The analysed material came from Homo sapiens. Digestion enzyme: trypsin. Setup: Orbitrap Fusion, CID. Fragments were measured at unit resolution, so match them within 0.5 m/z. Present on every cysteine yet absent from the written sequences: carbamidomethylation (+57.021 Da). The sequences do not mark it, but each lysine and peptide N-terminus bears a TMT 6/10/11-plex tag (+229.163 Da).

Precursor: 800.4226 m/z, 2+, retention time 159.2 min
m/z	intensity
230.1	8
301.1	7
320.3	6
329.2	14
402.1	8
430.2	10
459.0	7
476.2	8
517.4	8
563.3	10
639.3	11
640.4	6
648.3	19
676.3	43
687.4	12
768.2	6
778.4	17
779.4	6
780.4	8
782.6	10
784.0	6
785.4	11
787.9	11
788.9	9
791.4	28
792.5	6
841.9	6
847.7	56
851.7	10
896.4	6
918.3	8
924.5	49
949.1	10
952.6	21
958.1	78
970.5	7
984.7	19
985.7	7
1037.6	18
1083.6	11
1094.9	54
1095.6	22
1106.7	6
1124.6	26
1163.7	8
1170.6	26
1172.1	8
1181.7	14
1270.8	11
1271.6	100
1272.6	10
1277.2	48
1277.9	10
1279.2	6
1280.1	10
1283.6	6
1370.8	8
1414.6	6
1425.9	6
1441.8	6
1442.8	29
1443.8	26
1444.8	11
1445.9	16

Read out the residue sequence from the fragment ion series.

Precursor record: m/z 800.4226 | charge 2+ | neutral mass 1598.831 Da.

y-ion series, C-terminus onward, starting at 19.018 (water plus a proton):
y ion 476.2: +457.2 = a gap, left open
y ion 563.3: +87.1 = S
y ion 676.3: +113.0 = L/I
y ion 952.6: +276.3 = a gap (could be E + F, or E + M(+15.99), or L/I + Y, in either order)
y ion 1083.6: +131.0 = M
y ion 1170.6: +87.0 = S
y ion 1271.6: +101.0 = T
Delta mass, final y ion to intact peptide (MH+): 328.2 = V with the terminal +229.16

Here is the b series, read from the N-terminus and starting from a proton (1.007):
b1 329.2: +328.2 = V with the terminal +229.16
b2 430.2: +101.0 = T
b3 517.4: +87.2 = S
b4 648.3: +130.9 = M
b6 924.5: +276.2 = a gap (could be E + F, or E + M(+15.99), or L/I + Y, in either order)
b7 1037.6: +113.1 = L/I
b8 1124.6: +87.0 = S
b9 1181.7: +57.1 = G
b11 1425.9: +244.2 = a gap (could be D + E, or F + P, or L/I + M, or M(+15.99) + P, in either order)
Spacing between the final b ion and MH+ minus water: 155.9 = R

Together the steps give VTSM<gap 276.2>LSG<gap 244.2>R, with each open stretch written as its mass. Read L as L or I.

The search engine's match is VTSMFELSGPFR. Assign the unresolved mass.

The gap of 276.2 is FE, calculated 276.111.
The gap of 244.2 is PF, calculated 244.121.
The whole peptide comes to 1598.833 Da, against 1598.831 measured.

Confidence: 0.99
Matched peaks:
301.1  a1
329.2  b1
430.2  b2
476.2  y4
517.4  b3
563.3  y5
648.3  b4
676.3  y6
791.4  precursor-H2O++
896.4  a6
924.5  b6
952.6  y8
1037.6  b7
1083.6  y9
1106.7  b8-H2O
1124.6  b8
1163.7  b9-H2O
1170.6  y10
1181.7  b9
1271.6  y11
1272.6  y11 13C
1425.9  b11